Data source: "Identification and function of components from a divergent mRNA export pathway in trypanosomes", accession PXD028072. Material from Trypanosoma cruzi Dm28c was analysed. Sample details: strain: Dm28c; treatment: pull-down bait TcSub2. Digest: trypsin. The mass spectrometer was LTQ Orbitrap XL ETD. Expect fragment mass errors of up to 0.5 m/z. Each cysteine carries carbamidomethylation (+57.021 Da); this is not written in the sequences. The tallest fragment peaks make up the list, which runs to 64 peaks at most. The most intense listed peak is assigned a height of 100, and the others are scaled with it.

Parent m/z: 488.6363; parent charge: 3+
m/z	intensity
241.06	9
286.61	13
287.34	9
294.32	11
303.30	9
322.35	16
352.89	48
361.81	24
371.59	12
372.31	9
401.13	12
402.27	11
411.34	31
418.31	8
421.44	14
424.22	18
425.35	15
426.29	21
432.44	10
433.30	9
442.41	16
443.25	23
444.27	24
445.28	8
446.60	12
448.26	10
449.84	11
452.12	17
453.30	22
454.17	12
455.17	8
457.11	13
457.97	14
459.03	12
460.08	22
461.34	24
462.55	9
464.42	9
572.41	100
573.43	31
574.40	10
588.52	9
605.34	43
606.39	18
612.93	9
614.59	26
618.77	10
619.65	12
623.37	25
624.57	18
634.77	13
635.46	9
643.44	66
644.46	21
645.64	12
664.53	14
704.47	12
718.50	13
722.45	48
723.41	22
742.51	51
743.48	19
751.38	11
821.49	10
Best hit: HVALTTVVAPVTKK
Posterior probability: 90%
Runners-up: none
Modified residues: none | Intensity explained: 50% | Bond coverage: 5 of 13 | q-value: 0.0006 | Stretches of unproven order: H1-V2, A3-T6, P10-K14
Identified fragments: 352.89 = b7-H2O 2+; 361.81 = b7 2+; 411.34 = b8 2+; 421.44 = y8 2+; 572.41 = y5; 573.43 = y5 13C; 605.34 = b6-H2O; 606.39 = b6-H2O 13C; 614.59 = y12 2+; 623.37 = b6; 643.44 = y6; 644.46 = y6 13C; 704.47 = b7-H2O; 722.45 = b7; 723.41 = b7 13C; 742.51 = y7; 743.48 = y7 13C; 821.49 = b8